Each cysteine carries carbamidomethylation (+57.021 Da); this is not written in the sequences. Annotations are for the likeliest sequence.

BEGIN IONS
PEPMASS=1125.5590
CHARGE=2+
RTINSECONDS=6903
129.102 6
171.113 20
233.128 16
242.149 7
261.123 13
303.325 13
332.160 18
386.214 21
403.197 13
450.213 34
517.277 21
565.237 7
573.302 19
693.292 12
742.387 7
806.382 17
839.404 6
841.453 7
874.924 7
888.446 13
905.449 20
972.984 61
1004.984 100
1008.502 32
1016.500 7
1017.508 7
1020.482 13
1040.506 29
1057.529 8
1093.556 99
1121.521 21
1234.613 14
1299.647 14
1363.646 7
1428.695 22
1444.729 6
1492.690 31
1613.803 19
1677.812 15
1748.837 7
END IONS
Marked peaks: [(1004.98, "y18 2+"), (1093.56, "prec-CH4SO 2+"), (972.98, "y18-CH4SO 2+"), (1008.50, "y19-CH4SO 2+"), (1492.69, "y13"), (1040.51, "y19 2+"), (1428.70, "y13-CH4SO"), (517.28, "internal-PYAGK"), (171.11, "b2"), (573.30, "b6"), (1613.80, "y15-CH4SO"), (332.16, "internal-APY"), (1677.81, "y15"), (1234.61, "y11"), (1299.65, "y12-CH4SO"), (403.20, "internal-APYA"), (1017.51, "b10 isotope"), (1016.50, "b10"), (874.92, "y16 2+"), (1363.65, "y12"), (1748.84, "y16"), (242.15, "b3"), (839.40, "y15 2+")]
Rank 1: AVAPYAGKEEM[+15.9949]TDVLDVQAAR
Est. probability: 90%
Mods: oxidation on M11 | Mass error: +1.6 ppm | Bonds covered: 7 of 20 | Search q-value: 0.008 | Neutral mass: 2249.103 Da

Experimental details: Sample conditions: organism: microbial mat metagenome (Epsilon- and Gammaproteobacteria); material: filamentous microbial biofilm; setting: shallow-water marine gas vent, about 3 m depth; extract: total protein, Laemmli buffer and urea, in-gel trypsin digest; method: label-free nanoLC-MS/MS, C18, Q Exactive HF, data-dependent acquisition. Peptides were generated by digestion with trypsin.